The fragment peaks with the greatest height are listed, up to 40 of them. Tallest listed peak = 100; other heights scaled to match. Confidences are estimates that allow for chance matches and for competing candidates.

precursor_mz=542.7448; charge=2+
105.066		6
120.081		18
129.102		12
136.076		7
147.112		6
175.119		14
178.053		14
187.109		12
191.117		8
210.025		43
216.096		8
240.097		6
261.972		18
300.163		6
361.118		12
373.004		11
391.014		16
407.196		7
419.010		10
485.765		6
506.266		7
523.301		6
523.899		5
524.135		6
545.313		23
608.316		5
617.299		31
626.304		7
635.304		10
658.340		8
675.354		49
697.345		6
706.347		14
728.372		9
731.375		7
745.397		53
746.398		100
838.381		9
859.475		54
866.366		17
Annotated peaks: imm(F) at 120.081, y1-H2O at 129.102, y1 at 147.112, a2 at 191.117, y3 at 407.196, y4 at 506.266, y5-H2O at 617.299, y5 at 635.304, y6 at 706.347, y7 at 866.366
Candidate peptides:
1. FAC(+57.02)AEVMEK (very strong)
PTMs: carbamidomethylation on C3 | Molecular formula: C46H73N11O15S2 | Calculated mass: 1083.4729 Da | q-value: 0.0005 | Precursor neutral mass: 1083.475 Da | Order taken from the database: F1-A2, M7-E8

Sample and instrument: Sample from Chlamydomonas reinhardtii. The digestion used trypsin. The peptides were measured on Q Exactive HF.